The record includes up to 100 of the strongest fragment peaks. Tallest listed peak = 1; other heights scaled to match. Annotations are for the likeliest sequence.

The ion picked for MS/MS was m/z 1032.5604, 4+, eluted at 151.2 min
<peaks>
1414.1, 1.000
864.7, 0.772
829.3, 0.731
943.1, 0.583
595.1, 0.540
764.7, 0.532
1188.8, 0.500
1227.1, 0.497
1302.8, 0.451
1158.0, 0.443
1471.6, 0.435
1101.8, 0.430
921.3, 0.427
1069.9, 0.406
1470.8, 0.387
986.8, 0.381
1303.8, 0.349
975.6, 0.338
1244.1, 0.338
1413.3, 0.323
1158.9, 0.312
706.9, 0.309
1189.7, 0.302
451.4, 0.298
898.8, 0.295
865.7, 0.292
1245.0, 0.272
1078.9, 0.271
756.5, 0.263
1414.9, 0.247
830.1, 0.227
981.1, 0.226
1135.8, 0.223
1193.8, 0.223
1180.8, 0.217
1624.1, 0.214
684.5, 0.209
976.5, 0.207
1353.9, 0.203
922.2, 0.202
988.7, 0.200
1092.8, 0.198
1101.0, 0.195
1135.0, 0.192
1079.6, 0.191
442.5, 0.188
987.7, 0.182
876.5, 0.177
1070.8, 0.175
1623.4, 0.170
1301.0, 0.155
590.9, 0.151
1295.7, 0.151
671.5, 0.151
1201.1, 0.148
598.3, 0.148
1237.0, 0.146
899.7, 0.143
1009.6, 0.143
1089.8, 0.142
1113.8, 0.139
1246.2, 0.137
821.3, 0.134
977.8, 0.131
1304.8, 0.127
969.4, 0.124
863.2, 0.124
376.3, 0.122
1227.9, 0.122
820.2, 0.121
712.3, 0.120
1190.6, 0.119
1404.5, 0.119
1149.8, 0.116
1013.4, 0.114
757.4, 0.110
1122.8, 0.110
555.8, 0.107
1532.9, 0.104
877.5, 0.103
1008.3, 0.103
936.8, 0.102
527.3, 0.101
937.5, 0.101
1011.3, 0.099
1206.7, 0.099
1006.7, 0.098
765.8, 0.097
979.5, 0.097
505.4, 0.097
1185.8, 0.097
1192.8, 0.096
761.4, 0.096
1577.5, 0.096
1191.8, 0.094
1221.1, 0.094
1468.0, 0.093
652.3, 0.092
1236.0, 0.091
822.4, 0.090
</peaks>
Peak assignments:
mz,ion
376.3,b1+
442.5,y2++
451.4,y1+
505.4,b2+
761.4,b4+
764.7,y7++
829.3,y8++
864.7,y9++
876.5,b5+
877.5,b5+ 13C
898.8,b14-H2O++
921.3,y10++
975.6,b6+
976.5,b6+ 13C
986.8,y11++
1069.9,b17-H2O++
1089.8,b7+
1092.8,y4-H2O+
1158.0,y14++
1188.8,b8+
1189.7,b8+ 13C
1201.1,b19++
1244.1,y16++
1302.8,b9+
1303.8,b9+ 13C
1413.3,y19++
1470.8,y20++
Match: (tmtpro)-AEQQDVNVNPEITALQTMLAEC(cam)QENLK(tmtpro)K(tmtpro)
Chance of being right: 99%
Elemental formula: C158[13C]21H299N41[15N]6O58S2 | Calculated monoisotopic mass: 4126.1860 Da | Mass error: +6.4 ppm | Cleavages seen: 17 of 27 | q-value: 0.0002 | Order not fixed by the main ion series: P10-I12, T13-A14, L15-T17, C22-L26

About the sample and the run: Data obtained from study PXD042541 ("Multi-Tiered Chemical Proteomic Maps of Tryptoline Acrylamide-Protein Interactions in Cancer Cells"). The sample under study is from Homo sapiens. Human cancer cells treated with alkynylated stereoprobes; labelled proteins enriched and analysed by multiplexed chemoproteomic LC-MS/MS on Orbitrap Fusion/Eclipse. The sample: strain: Ramos; material: cells. The digesting enzyme was trypsin. The technique used to fragment the peptides was CID. The fragment scans are low resolution (about ±0.5 m/z).